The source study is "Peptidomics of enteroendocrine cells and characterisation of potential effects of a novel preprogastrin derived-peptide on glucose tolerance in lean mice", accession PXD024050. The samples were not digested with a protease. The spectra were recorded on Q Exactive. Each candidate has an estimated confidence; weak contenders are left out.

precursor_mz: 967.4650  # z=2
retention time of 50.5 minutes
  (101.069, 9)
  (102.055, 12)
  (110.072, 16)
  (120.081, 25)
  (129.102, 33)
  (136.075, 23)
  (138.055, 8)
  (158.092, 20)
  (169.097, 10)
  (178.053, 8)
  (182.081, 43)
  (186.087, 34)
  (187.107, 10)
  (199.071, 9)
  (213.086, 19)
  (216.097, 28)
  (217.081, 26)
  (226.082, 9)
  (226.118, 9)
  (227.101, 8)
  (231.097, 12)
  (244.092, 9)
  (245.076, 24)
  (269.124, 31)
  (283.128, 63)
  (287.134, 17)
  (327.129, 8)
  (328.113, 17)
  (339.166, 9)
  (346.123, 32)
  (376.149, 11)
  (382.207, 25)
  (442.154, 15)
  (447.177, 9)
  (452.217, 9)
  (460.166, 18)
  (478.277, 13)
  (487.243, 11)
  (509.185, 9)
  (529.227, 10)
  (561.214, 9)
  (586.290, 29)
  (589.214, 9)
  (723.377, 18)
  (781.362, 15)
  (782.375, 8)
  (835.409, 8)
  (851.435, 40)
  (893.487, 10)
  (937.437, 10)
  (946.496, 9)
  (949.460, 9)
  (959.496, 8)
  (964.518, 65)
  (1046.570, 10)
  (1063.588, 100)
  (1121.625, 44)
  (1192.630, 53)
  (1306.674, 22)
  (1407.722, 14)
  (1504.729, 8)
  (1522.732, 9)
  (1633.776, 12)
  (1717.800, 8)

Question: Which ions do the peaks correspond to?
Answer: 182.081 (y1 +Y) | 283.128 (y2 +T) | 186.087 (b2 +NA) | 287.134 (b3 +T) | 723.377 (b7) | 851.435 (b8 +Q) | 964.518 (b9 +L) | 1063.588 (b10 +V) | 1192.630 (b11 +E) | 1306.674 (b12 +N) | 1407.722 (b13 +T) | 509.185 (y4-H2O) | 269.124 (b3-H2O) | 382.207 (b4-H2O) | 1046.570 (b10-NH3) | 1504.729 (b14-H2O) | 1633.776 (b15-H2O) | 158.092 (a2) | 169.097 (internal SV-H2O) | 187.107 (internal SV) | 199.071 (internal TD-H2O) | 213.086 (internal ET-H2O) | 216.097 (internal NT) | 217.081 (internal TD) | 226.082 (internal EN-H2O) | 231.097 (internal ET) | 244.092 (internal EN) | 245.076 (internal DE) | 328.113 (internal TDE-H2O) | 346.123 (internal TDE) | 460.166 (internal ENTD) | 478.277 (internal VHQL) | 101.069 (imm Q) | 102.055 (imm E) | 110.072 (imm H) | 136.075 (imm Y)

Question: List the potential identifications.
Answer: NATLSVHQLVENTDETY (near certain, 99%)

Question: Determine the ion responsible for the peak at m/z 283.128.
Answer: You are looking at y2 at m/z 283.128, which corresponds to the last 2 residues (TY), charge 1+.